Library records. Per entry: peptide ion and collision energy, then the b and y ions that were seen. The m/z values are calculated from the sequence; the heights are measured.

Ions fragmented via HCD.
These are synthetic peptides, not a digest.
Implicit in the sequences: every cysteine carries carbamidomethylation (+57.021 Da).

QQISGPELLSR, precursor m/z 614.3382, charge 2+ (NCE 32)
pic 175.119 / 41 "y1+", pic 257.124 / 22 "b2+", pic 262.151 / 16 "y2+", pic 357.711 / 14 "y6++", pic 370.208 / 5 "b3+", pic 375.235 / 12 "y3+", pic 386.222 / 3 "y7++", pic 429.738 / 2 "y8++", pic 486.280 / 6 "y9++", pic 488.319 / 12 "y4+",
pic 617.362 / 5 "y5+", pic 714.414 / 41 "y6+", pic 771.436 / 56 "y7+", pic 858.468 / 100 "y8+", pic 966.525 / 2 "b9+", pic 971.552 / 54 "y9+", pic 1099.611 / 2 "y10+"

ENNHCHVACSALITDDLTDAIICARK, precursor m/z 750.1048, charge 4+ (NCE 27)
pic 147.113 / 20 "y1+", pic 374.251 / 6 "y3+", pic 396.646 / 16 "b6++", pic 416.247 / 6 "y7++", pic 446.180 / 18 "b7++", pic 481.698 / 24 "b8++", pic 524.284 / 14 "y9++", pic 534.282 / 38 "y4+", pic 561.714 / 16 "b9++", pic 580.826 / 6 "y10++",
pic 605.230 / 18 "b10++", pic 638.340 / 8 "y11++", pic 640.748 / 52 "b11++", pic 647.366 / 64 "y5+", pic 679.343 / 8 "y18+++", pic 695.853 / 20 "y12++", pic 697.290 / 50 "b12++", pic 746.377 / 100 "y13++", pic 753.832 / 26 "b13++", pic 760.450 / 32 "y6+",
pic 792.284 / 18 "b6+", pic 802.919 / 62 "y14++", pic 831.487 / 24 "y7+", pic 859.461 / 38 "y15++", pic 861.870 / 6 "b15++", pic 880.761 / 6 "y23+++", pic 891.353 / 10 "b7+", pic 894.980 / 20 "y16++", pic 919.383 / 46 "b16++", pic 938.496 / 18 "y17++",
pic 946.514 / 44 "y8+", pic 975.925 / 10 "b17++", pic 1018.511 / 26 "y18++", pic 1047.562 / 32 "y9+", pic 1054.030 / 26 "y19++", pic 1119.481 / 6 "b20++", pic 1390.699 / 6 "y12+", pic 1393.574 / 6 "b12+", pic 1491.747 / 8 "y13+"

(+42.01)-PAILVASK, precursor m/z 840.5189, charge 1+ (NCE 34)
pic 147.113 / 5 "y1+", pic 211.108 / 17 "b2+", pic 234.145 / 3 "y2+", pic 305.182 / 25 "y3+", pic 324.192 / 91 "b3+", pic 404.250 / 22 "y4+", pic 437.276 / 100 "b4+", pic 517.334 / 14 "y5+", pic 536.344 / 44 "b5+", pic 607.381 / 13 "b6+"

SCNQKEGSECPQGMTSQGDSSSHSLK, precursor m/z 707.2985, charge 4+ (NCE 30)
pic 147.113 / 7 "y1+", pic 248.070 / 27 "b2+", pic 260.197 / 3 "y2+", pic 347.229 / 5 "y3+", pic 362.113 / 3 "b3+", pic 373.196 / 5 "y7++", pic 430.709 / 2 "y8++", pic 446.185 / 3 "b8++", pic 459.220 / 4 "y9++", pic 484.288 / 3 "y4+",
pic 490.171 / 9 "b4+", pic 510.706 / 9 "b9++", pic 523.249 / 4 "y10++", pic 549.586 / 45 "y16+++", pic 566.765 / 5 "y11++", pic 571.320 / 6 "y5+", pic 590.721 / 11 "b10++", pic 602.930 / 11 "y17+++", pic 617.289 / 12 "y12++", pic 618.266 / 4 "b5+",
pic 658.352 / 4 "y6+", pic 682.809 / 3 "y13++", pic 711.320 / 27 "y14++", pic 731.788 / 4 "b13++", pic 745.384 / 11 "y7+", pic 747.309 / 6 "b6+", pic 775.349 / 8 "y15++", pic 779.674 / 2 "y22+++", pic 804.331 / 4 "b7+", pic 823.876 / 100 "y16++",
pic 891.362 / 6 "b8+", pic 903.891 / 11 "y17++", pic 917.432 / 31 "y9+", pic 968.412 / 4 "y18++", pic 1011.928 / 2 "y19++", pic 1020.405 / 16 "b9+", pic 1045.491 / 6 "y10+", pic 1132.523 / 7 "y11+", pic 1180.436 / 12 "b10+", pic 1233.571 / 8 "y12+",
pic 1421.633 / 5 "y14+"

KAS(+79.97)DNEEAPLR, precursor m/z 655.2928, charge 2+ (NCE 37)
pic 175.119 / 57 "y1+", pic 200.139 / 84 "b2+", pic 288.203 / 4 "y2+", pic 385.256 / 62 "y3+", pic 456.293 / 88 "y4+", pic 482.165 / 6 "b4+", pic 585.336 / 60 "y5+", pic 714.378 / 40 "y6+", pic 725.250 / 3 "b6+", pic 828.421 / 100 "y7+",
pic 854.293 / 3 "b7+", pic 943.448 / 67 "y8+", pic 1110.446 / 6 "y9+"

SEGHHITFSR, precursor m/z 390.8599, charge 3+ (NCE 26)
pic 175.119 / 4 "y1+", pic 217.082 / 24 "b2+", pic 255.637 / 2 "y4++", pic 262.151 / 6 "y2+", pic 274.614 / 4 "b5++", pic 312.179 / 2 "y5++", pic 331.156 / 4 "b6++", pic 380.709 / 32 "y6++", pic 381.680 / 4 "b7++", pic 409.219 / 23 "y3+",
pic 411.162 / 3 "b4+", pic 449.238 / 14 "y7++", pic 477.749 / 100 "y8++", pic 510.267 / 57 "y4+", pic 542.270 / 26 "y9++", pic 548.221 / 19 "b5+", pic 623.351 / 27 "y5+", pic 661.305 / 1 "b6+", pic 760.410 / 32 "y6+"

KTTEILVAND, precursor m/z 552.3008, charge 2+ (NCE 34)
pic 134.045 / 21 "y1+", pic 230.150 / 5 "b2+", pic 248.088 / 82 "y2+", pic 287.166 / 3 "b5++", pic 319.125 / 32 "y3+", pic 331.198 / 3 "b3+", pic 343.708 / 8 "b6++", pic 393.242 / 4 "b7++", pic 418.193 / 6 "y4+", pic 460.240 / 12 "b4+",
pic 531.277 / 5 "y5+", pic 573.324 / 58 "b5+", pic 644.361 / 6 "y6+", pic 686.408 / 100 "b6+", pic 785.477 / 54 "b7+", pic 856.514 / 18 "b8+", pic 970.557 / 1 "b9+"